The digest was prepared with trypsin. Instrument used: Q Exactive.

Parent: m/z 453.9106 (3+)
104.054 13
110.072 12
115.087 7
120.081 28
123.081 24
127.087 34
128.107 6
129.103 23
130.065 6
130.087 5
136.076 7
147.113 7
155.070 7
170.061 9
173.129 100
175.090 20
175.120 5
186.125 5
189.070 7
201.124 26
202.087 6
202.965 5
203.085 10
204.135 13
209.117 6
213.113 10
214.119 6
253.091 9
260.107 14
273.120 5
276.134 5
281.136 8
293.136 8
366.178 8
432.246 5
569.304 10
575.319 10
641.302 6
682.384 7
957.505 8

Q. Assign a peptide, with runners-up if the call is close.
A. SLAMGAFLHDLGK, 0.99

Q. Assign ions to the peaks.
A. 147.113 y1+ | 204.135 y2+ | 432.246 y4+ | 569.304 y5+ | 682.384 y6+ | 957.505 y9+ | 201.124 b2+ | 129.103 y1-H2O+ | 130.087 y1-NH3+ | 186.125 y2-H2O+ | 173.129 a2+ | 175.090 int(AM-CO) | 189.070 int(MG) | 203.085 int(AM) | 253.091 int(HD) | 260.107 int(AMG) | 276.134 int(GAF) | 366.178 int(LHD) | 104.054 imm M | 110.072 imm H | 120.081 imm F

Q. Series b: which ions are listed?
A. b2.

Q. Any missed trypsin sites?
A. No, none.